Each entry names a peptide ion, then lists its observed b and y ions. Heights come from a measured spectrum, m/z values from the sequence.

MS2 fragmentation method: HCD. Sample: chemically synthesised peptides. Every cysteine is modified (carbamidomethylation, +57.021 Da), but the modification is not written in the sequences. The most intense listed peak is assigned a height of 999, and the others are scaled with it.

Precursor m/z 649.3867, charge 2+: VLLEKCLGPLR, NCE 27
175.119 100 y1
213.160 539 b2
326.244 170 b3
385.256 100 y3
422.247 160 y7++
442.277 270 y4
455.286 130 b4
486.768 150 y8++
543.310 999 y9++
555.361 160 y5
583.381 40 b5
599.852 509 y10++
715.392 529 y6
743.412 60 b6
843.487 360 y7
856.496 70 b7
913.518 30 b8
972.530 340 y8
1085.614 330 y9
1123.654 30 b10
1198.698 10 y10

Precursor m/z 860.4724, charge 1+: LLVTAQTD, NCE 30
134.045 170 y1
227.175 999 b2
235.092 210 y2
326.244 430 b3
363.151 330 y3
427.292 320 b4
434.188 150 y4
498.329 340 b5
535.236 180 y5
626.387 240 b6
634.304 130 y6
727.435 90 b7

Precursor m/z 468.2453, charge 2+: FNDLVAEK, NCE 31
147.113 370 y1
262.119 300 b2
276.155 320 y2
347.193 999 y3
377.146 340 b3
446.261 709 y4
490.230 30 b4
559.345 380 y5
674.372 979 y6
788.415 939 y7

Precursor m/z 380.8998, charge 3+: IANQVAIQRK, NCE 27
147.113 150 y1
185.128 110 b2
299.171 20 b3
303.214 40 y2
308.200 30 y5++
357.735 30 y6++
421.764 100 y7++
427.230 60 b4
431.272 110 y3
478.785 360 y8++
514.304 999 y9++
544.357 190 y4
615.394 450 y5
714.462 280 y6
842.521 70 y7